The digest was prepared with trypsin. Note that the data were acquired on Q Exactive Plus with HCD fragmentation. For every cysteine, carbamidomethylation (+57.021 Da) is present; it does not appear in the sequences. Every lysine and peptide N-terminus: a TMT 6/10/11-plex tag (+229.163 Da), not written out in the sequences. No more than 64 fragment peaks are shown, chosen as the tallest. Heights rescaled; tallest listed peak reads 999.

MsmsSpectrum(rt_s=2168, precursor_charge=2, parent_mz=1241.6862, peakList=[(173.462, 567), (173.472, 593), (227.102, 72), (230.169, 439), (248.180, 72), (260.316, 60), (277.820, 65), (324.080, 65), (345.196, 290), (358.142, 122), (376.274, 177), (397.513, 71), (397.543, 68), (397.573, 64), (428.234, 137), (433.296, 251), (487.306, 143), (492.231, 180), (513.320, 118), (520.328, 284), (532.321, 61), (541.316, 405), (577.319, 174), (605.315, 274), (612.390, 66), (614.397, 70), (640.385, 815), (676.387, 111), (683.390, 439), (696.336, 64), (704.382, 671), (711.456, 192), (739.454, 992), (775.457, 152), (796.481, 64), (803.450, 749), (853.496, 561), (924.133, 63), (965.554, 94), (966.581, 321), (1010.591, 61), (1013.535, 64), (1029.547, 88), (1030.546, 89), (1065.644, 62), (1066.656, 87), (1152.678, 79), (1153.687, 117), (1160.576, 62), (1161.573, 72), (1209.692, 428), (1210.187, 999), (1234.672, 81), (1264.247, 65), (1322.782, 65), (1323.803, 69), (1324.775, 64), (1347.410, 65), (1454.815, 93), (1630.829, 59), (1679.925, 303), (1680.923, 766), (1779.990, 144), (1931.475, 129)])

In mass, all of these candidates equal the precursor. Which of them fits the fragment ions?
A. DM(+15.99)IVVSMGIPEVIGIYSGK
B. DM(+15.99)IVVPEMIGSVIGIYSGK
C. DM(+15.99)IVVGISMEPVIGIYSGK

Answer: B, DM(+15.99)IVVPEMIGSVIGIYSGK. Count of matched b and y ions: 14 for A, 19 for B and 14 for C.

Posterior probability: 99%
Peaks accounted for: intact tag (230.169), b1 (345.196), int. PEM (358.142), y1 (376.274), b2-CH4SO (428.234), y2 (433.296), b2 (492.231), y3 (520.328), b3-CH4SO (541.316), a3 (577.319), b3 (605.315), b4-CH4SO (640.385), a4 (676.387), y4 (683.390), b4 (704.382), b5-CH4SO (739.454), a5 (775.457), y5 (796.481), b5 (803.450), y6 (853.496), y7 (966.581), b7 (1029.547), b7 iso1 (1030.546), y8 (1065.644), y9 (1152.678), b8 (1160.576), b8 iso1 (1161.573), y10 (1209.692), y11 (1322.782), y14 (1679.925)